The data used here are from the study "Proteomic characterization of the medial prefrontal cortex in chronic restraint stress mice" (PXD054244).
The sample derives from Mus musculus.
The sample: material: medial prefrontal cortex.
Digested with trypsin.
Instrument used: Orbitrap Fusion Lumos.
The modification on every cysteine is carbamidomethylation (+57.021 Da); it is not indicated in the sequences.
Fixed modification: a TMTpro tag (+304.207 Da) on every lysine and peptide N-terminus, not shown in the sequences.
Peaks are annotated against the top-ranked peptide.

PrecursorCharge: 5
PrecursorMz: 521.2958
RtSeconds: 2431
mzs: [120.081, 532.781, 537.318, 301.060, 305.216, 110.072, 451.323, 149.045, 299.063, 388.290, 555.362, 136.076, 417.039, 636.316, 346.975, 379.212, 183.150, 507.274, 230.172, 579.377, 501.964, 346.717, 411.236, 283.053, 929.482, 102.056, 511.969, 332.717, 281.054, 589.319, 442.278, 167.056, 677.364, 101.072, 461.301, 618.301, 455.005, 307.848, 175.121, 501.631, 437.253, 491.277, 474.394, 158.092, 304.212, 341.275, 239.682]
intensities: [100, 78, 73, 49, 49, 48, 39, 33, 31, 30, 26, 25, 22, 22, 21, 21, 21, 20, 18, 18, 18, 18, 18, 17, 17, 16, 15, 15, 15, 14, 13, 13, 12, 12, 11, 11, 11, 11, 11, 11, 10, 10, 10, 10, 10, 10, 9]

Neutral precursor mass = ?
Taking the proton mass 1.00728 off the m/z and then multiplying by 5 gives 2601.443 Da.

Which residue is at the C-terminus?
Arginine, written R.

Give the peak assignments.
175.121 (y(1)), 379.212 (y(3)), 507.274 (y(4)), 636.316 (y(5)), 442.278 (b(1)), 555.362 (b(2)), 346.717 (b(3)^2+), 411.236 (b(4)^2+), 532.781 (b(6)^2+), 589.319 (b(7)^2+), 537.318 (b(8)^3+), 158.092 (y(1)-NH3), 618.301 (y(5)-H2O), 101.072 (immonium Q), 102.056 (immonium E), 110.072 (immonium H), 120.081 (immonium F), 305.216 (tag ion)

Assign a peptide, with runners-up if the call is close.
1) HLHEQDLKPLFEQFGR [high, 99%]